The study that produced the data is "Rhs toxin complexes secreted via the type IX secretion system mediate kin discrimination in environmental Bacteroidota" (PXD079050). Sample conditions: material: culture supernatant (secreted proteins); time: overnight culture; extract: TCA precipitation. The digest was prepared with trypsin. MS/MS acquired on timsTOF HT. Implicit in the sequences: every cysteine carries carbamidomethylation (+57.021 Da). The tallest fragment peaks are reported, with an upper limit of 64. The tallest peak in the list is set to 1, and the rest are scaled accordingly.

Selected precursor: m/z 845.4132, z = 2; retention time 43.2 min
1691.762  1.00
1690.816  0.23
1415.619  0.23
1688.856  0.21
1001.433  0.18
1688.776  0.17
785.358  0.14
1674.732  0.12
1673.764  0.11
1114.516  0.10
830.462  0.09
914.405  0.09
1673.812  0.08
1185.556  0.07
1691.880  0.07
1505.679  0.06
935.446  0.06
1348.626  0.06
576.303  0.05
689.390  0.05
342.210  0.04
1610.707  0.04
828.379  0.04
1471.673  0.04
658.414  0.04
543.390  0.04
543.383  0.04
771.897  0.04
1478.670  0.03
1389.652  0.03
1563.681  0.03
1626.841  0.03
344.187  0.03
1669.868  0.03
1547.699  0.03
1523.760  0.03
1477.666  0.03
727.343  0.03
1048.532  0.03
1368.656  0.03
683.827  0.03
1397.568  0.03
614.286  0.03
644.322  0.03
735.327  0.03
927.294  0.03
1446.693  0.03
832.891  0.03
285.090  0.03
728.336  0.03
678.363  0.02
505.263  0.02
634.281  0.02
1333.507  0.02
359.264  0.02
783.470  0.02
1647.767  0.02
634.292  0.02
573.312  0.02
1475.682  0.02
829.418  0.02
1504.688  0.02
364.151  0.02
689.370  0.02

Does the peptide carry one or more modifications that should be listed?
Modifications to report: none.

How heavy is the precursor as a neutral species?
From (m/z − 1.00728) × 2 we get 1688.812 Da.

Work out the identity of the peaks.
{"y4": 614.286, "y5 +N": 728.336, "y6 +G": 785.358, "y7 +E": 914.405, "y8 +S": 1001.433, "y9 +L": 1114.516, "y10 +A": 1185.556, "y11 +Y": 1348.626, "y12 +E": 1477.666, "b4": 505.263, "b5 +A": 576.303, "b6 +L": 689.390, "y12 13C": 1478.670}

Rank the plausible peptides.
VLEYALSEGNFEYR [0.99]